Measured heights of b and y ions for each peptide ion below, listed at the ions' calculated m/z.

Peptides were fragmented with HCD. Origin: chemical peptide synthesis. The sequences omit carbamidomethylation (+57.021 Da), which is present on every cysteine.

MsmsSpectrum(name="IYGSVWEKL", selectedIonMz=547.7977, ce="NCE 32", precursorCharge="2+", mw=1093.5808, peaks={132.102: (3.0, "y1"), 260.197: (42.1, "y2"), 277.155: (20.3, "b2"), 334.176: (6.0, "b3"), 389.239: (18.7, "y3"), 421.208: (1.0, "b4"), 482.250: (2.3, "b8^2"), 491.256: (1.9, "y8^2"), 575.319: (32.2, "y4"), 674.387: (7.7, "y5"), 706.356: (1.4, "b6"), 761.419: (9.2, "y6"), 818.441: (100.0, "y7"), 835.398: (1.2, "b7"), 963.493: (4.9, "b8"), 981.504: (60.7, "y8")})

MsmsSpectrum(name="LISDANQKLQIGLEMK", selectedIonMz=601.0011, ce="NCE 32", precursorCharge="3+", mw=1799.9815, peaks={147.113: (19.3, "y1"), 227.175: (21.2, "b2"), 278.153: (18.6, "y2"), 314.207: (2.6, "b3"), 407.196: (6.9, "y3"), 429.234: (1.5, "b4"), 520.280: (3.9, "y4"), 530.315: (1.7, "y9^2"), 577.301: (24.1, "y5"), 594.344: (2.8, "y10^2"), 651.366: (8.2, "y11^2"), 686.884: (22.3, "y12^2"), 690.385: (13.0, "y6"), 742.373: (12.4, "b7"), 744.398: (9.0, "y13^2"), 787.914: (100.0, "y14^2"), 818.444: (11.9, "y7"), 844.456: (18.2, "y15^2"), 870.468: (2.1, "b8"), 931.528: (20.8, "y8"), 1059.623: (11.3, "y9"), 1187.682: (2.8, "y10"), 1281.716: (1.6, "b12"), 1301.725: (1.9, "y11")})

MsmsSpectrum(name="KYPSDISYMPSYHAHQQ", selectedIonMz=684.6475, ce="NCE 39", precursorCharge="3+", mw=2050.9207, peaks={147.076: (100.0, "y1"), 195.113: (15.5, "b3^2"), 275.135: (24.4, "y2"), 292.166: (22.1, "b2"), 412.194: (78.0, "y3"), 483.231: (38.0, "y4"), 484.223: (22.1, "y8^2"), 591.277: (27.3, "b5"), 620.290: (21.5, "y5"), 783.353: (20.0, "y6"), 791.393: (17.1, "b7"), 870.385: (14.9, "y7"), 954.457: (13.7, "b8"), 967.438: (58.3, "y8"), 1098.479: (11.1, "y9")})

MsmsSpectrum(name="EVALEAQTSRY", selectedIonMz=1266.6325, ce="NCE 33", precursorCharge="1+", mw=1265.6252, peaks={300.155: (21.2, "b3"), 338.182: (6.6, "y2"), 413.239: (16.2, "b4"), 425.214: (11.5, "y3"), 526.262: (12.0, "y4"), 542.282: (16.9, "b5"), 613.319: (16.4, "b6"), 654.321: (11.3, "y5"), 725.358: (100.0, "y6"), 842.425: (8.9, "b8"), 967.484: (8.4, "y8"), 1085.559: (44.5, "b10"), 1137.590: (31.3, "y10")})

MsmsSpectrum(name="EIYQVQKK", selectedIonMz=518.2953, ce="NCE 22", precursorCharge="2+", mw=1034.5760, peaks={147.113: (22.5, "y1"), 243.134: (39.5, "b2"), 275.208: (13.7, "y2"), 397.232: (72.0, "y6^2"), 403.266: (13.3, "y3"), 406.197: (4.8, "b3"), 453.774: (24.1, "y7^2"), 502.335: (21.8, "y4"), 630.393: (25.5, "y5"), 633.324: (6.6, "b5"), 761.383: (2.7, "b6"), 793.457: (100.0, "y6")})

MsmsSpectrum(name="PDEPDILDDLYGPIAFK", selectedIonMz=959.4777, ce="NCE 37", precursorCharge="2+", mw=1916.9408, peaks={147.113: (10.7, "y1"), 213.087: (100.0, "b2"), 294.181: (17.3, "y2"), 342.130: (46.0, "b3"), 365.218: (23.7, "y3"), 439.182: (2.1, "b4"), 478.302: (1.7, "y4"), 554.209: (19.2, "b5"), 575.355: (21.2, "y5"), 632.377: (38.9, "y6"), 667.293: (6.1, "b6"), 780.377: (2.8, "b7"), 795.440: (17.7, "y7"), 895.404: (2.3, "b8"), 908.524: (10.8, "y8"), 1010.431: (4.3, "b9"), 1023.551: (9.2, "y9"), 1123.515: (2.5, "b10"), 1138.578: (14.3, "y10"), 1251.662: (13.9, "y11"), 1343.600: (0.8, "b12"), 1364.746: (3.9, "y12"), 1479.773: (2.1, "y13"), 1576.826: (6.8, "y14")})

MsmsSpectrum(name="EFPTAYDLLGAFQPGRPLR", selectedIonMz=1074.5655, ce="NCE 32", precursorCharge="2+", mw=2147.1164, peaks={175.119: (16.2, "y1"), 277.118: (5.3, "b2"), 288.203: (1.5, "y2"), 385.256: (16.4, "y3"), 546.256: (2.2, "b5"), 549.812: (2.5, "y10^2"), 606.354: (2.2, "y11^2"), 662.896: (100.0, "y12^2"), 695.431: (9.8, "y6"), 824.346: (2.1, "b7"), 837.460: (2.6, "y15^2"), 936.510: (24.4, "y17^2"), 970.558: (1.9, "y8"), 1010.044: (18.3, "y18^2"), 1041.595: (2.1, "y9"), 1098.617: (5.5, "y10"), 1178.573: (2.3, "b11"), 1211.701: (4.7, "y11"), 1324.785: (5.8, "y12")})

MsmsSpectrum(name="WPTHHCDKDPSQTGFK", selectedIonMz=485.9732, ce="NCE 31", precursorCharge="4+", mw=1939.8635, peaks={147.113: (55.3, "y1"), 294.181: (24.1, "y2"), 351.203: (40.2, "y3"), 382.701: (35.3, "y7^2"), 452.250: (68.0, "y4"), 454.528: (13.2, "b11^3"), 504.261: (4.5, "y9^2"), 519.569: (17.0, "y13^3"), 531.732: (4.8, "b8^2"), 553.251: (16.0, "y14^3"), 561.775: (5.9, "y10^2"), 585.602: (71.3, "y15^3"), 598.927: (5.9, "b15^3"), 641.790: (12.2, "y11^2"), 667.341: (28.9, "y6"), 681.288: (4.7, "b11^2"), 710.320: (36.7, "y12^2"), 764.394: (100.0, "y7"), 778.849: (12.0, "y13^2"), 829.373: (11.2, "y14^2"), 879.421: (15.0, "y8")})

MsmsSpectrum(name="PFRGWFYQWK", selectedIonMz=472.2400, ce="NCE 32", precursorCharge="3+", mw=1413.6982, peaks={147.113: (53.3, "y1"), 245.128: (6.5, "b2"), 312.661: (6.9, "y4^2"), 322.669: (19.2, "b5^2"), 333.192: (53.2, "y2"), 401.230: (8.3, "b3"), 461.251: (6.3, "y3"), 585.796: (19.1, "y8^2"), 624.314: (35.8, "y4"), 644.330: (29.4, "b5"), 659.330: (100.0, "y9^2"), 771.382: (14.7, "y5"), 791.399: (26.6, "b6"), 954.462: (12.7, "b7"), 957.462: (6.1, "y6"), 1082.521: (14.1, "b8")})

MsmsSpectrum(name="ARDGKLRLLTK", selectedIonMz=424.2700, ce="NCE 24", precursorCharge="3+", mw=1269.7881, peaks={147.113: (31.5, "y1"), 248.160: (7.3, "y2"), 343.172: (14.7, "b3"), 399.241: (5.9, "b7^2"), 464.819: (20.8, "y8^2"), 512.325: (36.6, "b9^2"), 522.332: (6.1, "y9^2"), 562.849: (100.0, "b10^2")})